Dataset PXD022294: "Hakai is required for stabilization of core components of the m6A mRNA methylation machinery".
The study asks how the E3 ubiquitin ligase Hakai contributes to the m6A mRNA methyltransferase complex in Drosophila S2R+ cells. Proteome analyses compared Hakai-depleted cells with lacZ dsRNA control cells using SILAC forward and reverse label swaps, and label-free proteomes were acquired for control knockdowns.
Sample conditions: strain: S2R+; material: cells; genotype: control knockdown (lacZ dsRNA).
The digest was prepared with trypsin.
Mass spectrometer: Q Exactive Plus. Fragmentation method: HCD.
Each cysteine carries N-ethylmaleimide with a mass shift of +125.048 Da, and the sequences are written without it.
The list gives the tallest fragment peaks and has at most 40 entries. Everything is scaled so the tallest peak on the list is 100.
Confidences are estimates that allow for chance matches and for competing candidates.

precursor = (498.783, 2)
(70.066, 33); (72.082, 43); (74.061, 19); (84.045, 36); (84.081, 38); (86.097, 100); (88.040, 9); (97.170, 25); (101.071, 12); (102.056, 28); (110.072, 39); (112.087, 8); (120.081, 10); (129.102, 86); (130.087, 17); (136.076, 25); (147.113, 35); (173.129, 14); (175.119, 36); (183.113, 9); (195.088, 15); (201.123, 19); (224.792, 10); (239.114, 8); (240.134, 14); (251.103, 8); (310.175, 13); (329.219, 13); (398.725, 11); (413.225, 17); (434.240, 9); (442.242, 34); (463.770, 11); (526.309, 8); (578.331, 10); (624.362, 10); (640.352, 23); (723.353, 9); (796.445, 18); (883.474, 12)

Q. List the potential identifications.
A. LSGVNITHR - secure, 99%

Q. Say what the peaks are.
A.
175.119	y1+
413.225	y3+
526.309	y4+
640.352	y5+
796.445	y7+
398.725	y7++
883.474	y8+
442.242	y8++
201.123	b2+
183.113	b2-H2O+
240.134	b3-H2O+
173.129	a2+
239.114	internal-TH
72.082	imm V
74.061	imm T
86.097	imm L/I
110.072	imm H
112.087	imm R-NH3